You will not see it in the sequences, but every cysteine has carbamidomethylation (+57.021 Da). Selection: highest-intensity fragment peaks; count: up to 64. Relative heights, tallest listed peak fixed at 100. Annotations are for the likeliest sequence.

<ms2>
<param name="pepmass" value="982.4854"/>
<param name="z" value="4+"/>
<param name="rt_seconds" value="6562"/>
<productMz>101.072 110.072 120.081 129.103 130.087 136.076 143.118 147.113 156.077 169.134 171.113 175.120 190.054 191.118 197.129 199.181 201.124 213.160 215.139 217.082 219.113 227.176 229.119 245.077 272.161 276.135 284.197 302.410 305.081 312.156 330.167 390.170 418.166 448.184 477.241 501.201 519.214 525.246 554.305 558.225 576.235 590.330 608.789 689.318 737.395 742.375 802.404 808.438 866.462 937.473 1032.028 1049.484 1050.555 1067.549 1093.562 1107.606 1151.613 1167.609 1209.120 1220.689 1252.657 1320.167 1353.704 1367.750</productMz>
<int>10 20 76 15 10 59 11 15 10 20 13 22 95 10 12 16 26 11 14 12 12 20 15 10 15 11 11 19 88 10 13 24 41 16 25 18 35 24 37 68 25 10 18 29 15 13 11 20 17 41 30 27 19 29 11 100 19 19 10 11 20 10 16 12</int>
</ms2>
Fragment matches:
m/z 175.120: y1 +R
m/z 1107.606: y9
m/z 554.305: y9^2
m/z 1220.689: y10 +L
m/z 1367.750: y11 +F
m/z 808.438: y13^2 +FT
m/z 1032.028: y17^2
m/z 1067.549: y18^2 +A
m/z 1167.609: y20^2 +SL
m/z 1320.167: y23^2 +GTF
m/z 190.054: b1 +[Acetyl]-M[Oxidation]
m/z 305.081: b2 +D
m/z 418.166: b3 +L
m/z 519.214: b4 +T
m/z 576.235: b5 +G
m/z 689.318: b6 +L
m/z 802.404: b7 +L
m/z 501.201: b4-H2O
m/z 558.225: b5-H2O
m/z 390.170: a3
m/z 143.118: internal GL-CO
m/z 171.113: internal GL
m/z 197.129: internal LT-H2O
m/z 199.181: internal LL-CO
m/z 201.124: internal SL
m/z 215.139: internal LT
m/z 217.082: internal DE-CO
m/z 227.176: internal LL
m/z 229.119: internal DL
m/z 245.077: internal DE
m/z 272.161: internal LTG
m/z 276.135: internal FQ
m/z 284.197: internal GLL
m/z 312.156: internal DLT-H2O
m/z 330.167: internal DLT
m/z 448.184: internal GFQD
m/z 101.072: immonium Q
m/z 110.072: immonium H
m/z 120.081: immonium F
Assignment: [Acetyl]-M[Oxidation]DLTGLLLDEEGTFSLAGFQDFTFLPGHQK[GG]LSAR (90%)
PTMs: acetylation on the N-terminus, oxidation on M1 and a diglycine remnant of ubiquitin on K30; Share of listed intensity explained: 69%; Bond coverage: 16 of 33; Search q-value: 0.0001; Taxon: Homo sapiens

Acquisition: The sample under study is from Homo sapiens. Experimental condition: strain: U2OS; material: cells; treatment: MG132 (proteasome inhibitor); dose: 10 µM; time: 4 h; medium: DMEM with 10% fetal bovine serum; extract: diGly (K-ε-GG) antibody enrichment; fraction: pool P1. Digested with trypsin. Fragmentation was carried out by HCD, with Q Exactive as the instrument.